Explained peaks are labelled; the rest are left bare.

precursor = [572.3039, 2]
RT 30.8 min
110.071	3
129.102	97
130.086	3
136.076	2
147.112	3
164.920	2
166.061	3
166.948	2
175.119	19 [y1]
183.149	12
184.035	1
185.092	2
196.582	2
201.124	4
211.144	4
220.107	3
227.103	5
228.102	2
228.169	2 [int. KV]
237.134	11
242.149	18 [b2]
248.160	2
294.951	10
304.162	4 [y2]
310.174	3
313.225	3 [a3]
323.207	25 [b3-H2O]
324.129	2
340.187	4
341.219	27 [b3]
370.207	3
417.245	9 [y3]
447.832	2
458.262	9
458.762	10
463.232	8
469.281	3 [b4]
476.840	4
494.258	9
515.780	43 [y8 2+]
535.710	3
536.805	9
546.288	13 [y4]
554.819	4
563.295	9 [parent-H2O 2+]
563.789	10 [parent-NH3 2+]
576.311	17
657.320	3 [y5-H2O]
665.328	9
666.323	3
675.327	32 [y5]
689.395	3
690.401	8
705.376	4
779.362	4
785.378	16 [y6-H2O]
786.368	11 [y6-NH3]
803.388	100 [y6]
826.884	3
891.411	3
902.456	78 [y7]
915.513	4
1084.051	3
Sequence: [Acetyl]-AKVQEEIER
Probability correct: 99%
Formula: C48H82N14O18
Calculated monoisotopic mass: 1142.5932 Da
Share of listed intensity explained: 58%
Bond coverage: 8 of 8

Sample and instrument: The sample was obtained from Homo sapiens. The data were collected using HCD fragmentation.